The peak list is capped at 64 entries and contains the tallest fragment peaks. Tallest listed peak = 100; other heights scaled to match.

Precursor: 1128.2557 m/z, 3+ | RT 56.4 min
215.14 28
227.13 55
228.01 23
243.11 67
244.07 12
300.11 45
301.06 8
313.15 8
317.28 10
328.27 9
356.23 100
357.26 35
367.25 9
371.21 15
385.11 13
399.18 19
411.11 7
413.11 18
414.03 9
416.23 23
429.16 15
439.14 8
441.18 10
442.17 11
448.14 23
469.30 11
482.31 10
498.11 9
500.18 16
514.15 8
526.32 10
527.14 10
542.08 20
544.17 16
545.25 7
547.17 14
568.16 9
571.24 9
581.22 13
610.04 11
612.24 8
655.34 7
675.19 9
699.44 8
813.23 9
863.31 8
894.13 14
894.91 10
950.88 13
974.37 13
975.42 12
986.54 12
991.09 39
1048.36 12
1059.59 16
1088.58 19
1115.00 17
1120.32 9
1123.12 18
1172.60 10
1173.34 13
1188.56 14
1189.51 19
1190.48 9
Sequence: IELGEIEAALVQHPQLEDAAVIVREDQPGDK
Conf.: fairly high, 90%
Could also be: none in contention
Formula: C147H240N40O51 | Calculated monoisotopic mass: 3381.7416 Da | Precursor error: +1.1 ppm | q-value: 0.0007 | From protein: Dimodular nonribosomal peptide synthase (dhbF, P45745) | Location: 1939-1969 | Taxon: Bacillus subtilis
Fragment ions: 215.14 -> a2, 243.11 -> b2, 328.27 -> a3 or b6²⁺, 356.23 -> b3, 357.26 -> b3+i, 399.18 -> y4-NH3, 413.11 -> b4, 416.23 -> y4, 544.17 -> y5, 545.25 -> y5+i, 655.34 -> b6, 699.44 -> y13²⁺, 1123.12 -> y20²⁺, 1172.60 -> y21²⁺

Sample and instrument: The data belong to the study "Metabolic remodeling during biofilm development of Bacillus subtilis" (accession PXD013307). The sample originates from Bacillus subtilis subsp. subtilis NCIB 3610 = ATCC 6051 = DSM 10. Sample conditions: strain: NCIB 3610; material: pellicle biofilm cells; time: 28 h. Digestion was done with trypsin. The technique used to fragment the peptides was HCD. Fragment tolerance: 0.5 m/z.